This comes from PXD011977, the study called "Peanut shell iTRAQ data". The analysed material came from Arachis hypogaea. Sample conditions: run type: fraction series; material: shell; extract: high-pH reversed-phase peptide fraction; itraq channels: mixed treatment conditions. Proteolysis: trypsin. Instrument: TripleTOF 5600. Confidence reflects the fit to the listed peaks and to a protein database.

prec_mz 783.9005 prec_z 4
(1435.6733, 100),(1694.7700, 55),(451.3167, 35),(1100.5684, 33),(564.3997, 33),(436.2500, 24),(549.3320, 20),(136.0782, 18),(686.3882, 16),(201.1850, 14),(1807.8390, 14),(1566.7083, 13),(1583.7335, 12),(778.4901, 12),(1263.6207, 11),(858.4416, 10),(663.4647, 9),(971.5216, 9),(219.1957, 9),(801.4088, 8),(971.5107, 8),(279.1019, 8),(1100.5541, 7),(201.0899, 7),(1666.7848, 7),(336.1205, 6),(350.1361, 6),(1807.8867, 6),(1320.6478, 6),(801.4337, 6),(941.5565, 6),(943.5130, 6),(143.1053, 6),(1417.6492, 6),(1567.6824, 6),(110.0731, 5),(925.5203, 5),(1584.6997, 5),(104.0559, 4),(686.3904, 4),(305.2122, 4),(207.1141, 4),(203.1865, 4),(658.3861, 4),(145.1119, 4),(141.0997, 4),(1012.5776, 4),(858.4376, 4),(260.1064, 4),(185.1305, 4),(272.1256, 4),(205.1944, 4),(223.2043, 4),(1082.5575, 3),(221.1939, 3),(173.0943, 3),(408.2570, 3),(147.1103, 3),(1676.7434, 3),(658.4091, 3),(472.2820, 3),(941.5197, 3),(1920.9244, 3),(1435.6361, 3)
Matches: {"[iTRAQ8plex]-MIHN[Deamidated]GIEYGDMQLIAEAYDVLK[iTRAQ8plex]": 0.99}
Modifications: an iTRAQ 8-plex tag on the N-terminus, deamidation on N4 and an iTRAQ 8-plex tag on K22 | Formula: C126[13C]14H222N32[15N]2O42S2 | Calculated monoisotopic mass: 3131.6133 Da | Precursor mass error: -12.9 ppm | Matched intensity: 71% | Neutral mass: 3131.573 Da | Order not fixed by the main ion series: A15-E16
Interpreted peaks: 1435.6733 = b10; 1694.7700 = b12; 451.3167 = y1; 1100.5684 = b7; 564.3997 = y2; 436.2500 = b1; 549.3320 = b2; 136.0782 = immonium Y; 1807.8390 = b13; 1566.7083 = b11; 778.4901 = y4; 1263.6207 = b8; 858.4416 = b5; 663.4647 = y3; 971.5216 = b6; 801.4088 = b4; 1666.7848 = a12; 1320.6478 = b9; 941.5565 = y5; 1417.6492 = b10-H2O; 110.0731 = immonium H; 686.3904 = b3; 305.2122 = whole tag; 658.3861 = a3; 1012.5776 = y6; 260.1064 = MQ internal; 1082.5575 = b7-H2O; 408.2570 = a1; 1676.7434 = b12-H2O; 1920.9244 = b14